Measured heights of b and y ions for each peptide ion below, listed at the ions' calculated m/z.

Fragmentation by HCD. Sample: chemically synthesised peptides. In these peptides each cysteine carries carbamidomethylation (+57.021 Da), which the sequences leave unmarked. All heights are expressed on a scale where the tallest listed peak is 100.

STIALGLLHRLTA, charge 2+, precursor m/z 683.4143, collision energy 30
189.0870 12 b(2)
191.1026 2 y(2)
302.1711 25 b(3)
373.2082 46 b(4)
440.7718 11 y(8) 2+
460.2878 17 y(4)
486.2922 3 b(5)
497.3138 15 y(9) 2+
531.8246 15 b(10) 2+
532.8324 18 y(10) 2+
543.3137 8 b(6)
588.3666 14 b(11) 2+
589.3744 15 y(11) 2+
597.3467 35 y(5)
638.8904 11 b(12) 2+
639.8983 3 y(12) 2+
656.3978 5 b(7)
710.4308 31 y(6)
769.4818 2 b(8)
823.5148 15 y(7)
880.5363 100 y(8)
906.5407 3 b(9)
993.6204 38 y(9)
1064.6575 35 y(10)
1177.7416 5 y(11)

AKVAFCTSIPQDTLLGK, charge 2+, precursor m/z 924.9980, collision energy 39
147.1128 20 y(1)
200.1394 75 b(2)
204.1343 69 y(2)
299.2078 55 b(3)
317.2183 40 y(3)
370.2449 20 b(4)
430.3024 17 y(4)
517.3133 13 b(5)
531.3501 29 y(5)
646.3770 17 y(6)
774.4356 4 y(7)
865.4236 6 b(8)
871.4883 100 y(8)
978.5077 20 b(9)
984.5724 8 y(9)
1071.6045 5 y(10)
1172.6521 4 y(11)
1332.6827 5 y(12)

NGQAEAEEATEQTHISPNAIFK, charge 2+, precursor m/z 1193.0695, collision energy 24
294.1812 29 y(2)
300.1302 20 b(3)
371.1674 12 b(4)
407.2653 15 y(3)
689.3981 38 y(6)
776.4301 100 y(7)
889.5142 22 y(8)
943.4681 17 y(17) 2+
1026.5731 17 y(9)
1043.5081 16 y(19) 2+
1046.4825 31 b(20) 2+
1120.0167 20 b(21) 2+
1127.6207 14 y(10)
1255.6793 17 y(11)
1384.7219 12 y(12)
1485.7697 22 y(13)
1496.6248 20 b(14)
1609.7089 52 b(15)
1685.8494 18 y(15)
1696.7408 25 b(16)
1814.8920 15 y(16)
1885.9291 13 y(17)

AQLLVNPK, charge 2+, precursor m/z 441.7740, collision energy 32
147.1128 7 y(1)
200.1030 99 b(2)
244.1656 75 y(2)
285.6841 3 y(5) 2+
313.1870 20 b(3)
358.2085 44 y(3)
426.2711 1 b(4)
457.2769 35 y(4)
570.3610 53 y(5)
683.4450 100 y(6)

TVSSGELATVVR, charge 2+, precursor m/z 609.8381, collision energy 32
175.1190 11 y(1)
201.1234 31 b(2)
274.1874 2 y(2)
288.1554 4 b(3)
373.2558 2 y(3)
474.3035 9 y(4)
545.3406 18 y(5)
658.4246 21 y(6)
787.4672 8 y(7)
844.4887 34 y(8)
931.5208 27 y(9)
1018.5527 100 y(10)

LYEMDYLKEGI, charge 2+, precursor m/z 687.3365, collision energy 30
132.1019 17 y(1)
189.1234 13 y(2)
277.1547 100 b(2)
406.1973 47 b(3)
446.2609 81 y(4)
559.3450 37 y(5)
652.2647 28 b(5)
722.4083 35 y(6)
837.4352 47 y(7)
968.4758 64 y(8)
1097.5183 73 y(9)
1260.5817 14 y(10)

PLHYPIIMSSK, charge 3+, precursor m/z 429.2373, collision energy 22
147.1128 8 y(1)
211.1441 5 b(2)
226.6123 4 y(4) 2+
234.1448 7 y(2)
256.1368 8 b(4) 2+
283.1544 15 y(5) 2+
304.6632 41 b(5) 2+
321.1768 25 y(3)
348.2030 22 b(3)
361.2052 45 b(6) 2+
388.2227 45 y(7) 2+
417.7473 10 b(7) 2+
452.2173 69 y(4)
469.7544 7 y(8) 2+
483.2675 9 b(8) 2+
511.2664 47 b(4)
526.7835 1 b(9) 2+
538.2839 4 y(9) 2+
565.3014 100 y(5)
594.8259 6 y(10) 2+
608.3191 12 b(5)
678.3855 13 y(6)
721.4032 48 b(6)
775.4382 15 y(7)
834.4872 9 b(7)

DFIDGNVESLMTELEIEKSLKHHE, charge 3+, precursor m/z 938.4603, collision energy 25
148.0604 2 y(1)
263.1026 100 b(2)
285.1194 12 y(2)
376.1867 26 b(3)
422.1783 10 y(3)
491.2137 12 b(4)
548.2351 5 b(5)
550.2732 2 y(4)
560.8091 2 y(9) 2+
625.3304 2 y(10) 2+
662.2780 8 b(6)
681.8724 2 y(11) 2+
746.3937 2 y(12) 2+
750.3893 5 y(6)
761.3464 20 b(7)
796.9175 8 y(13) 2+
862.4378 17 y(14) 2+
878.4843 4 y(7)
918.9799 12 y(15) 2+
962.4958 43 y(16) 2+
1007.5269 2 y(8)
1027.0172 95 y(17) 2+
1076.5514 37 y(18) 2+
1133.5729 18 y(19) 2+
1162.0835 56 y(20) 2+
1219.5970 94 y(21) 2+
1249.6536 2 y(10)
1276.1390 24 y(22) 2+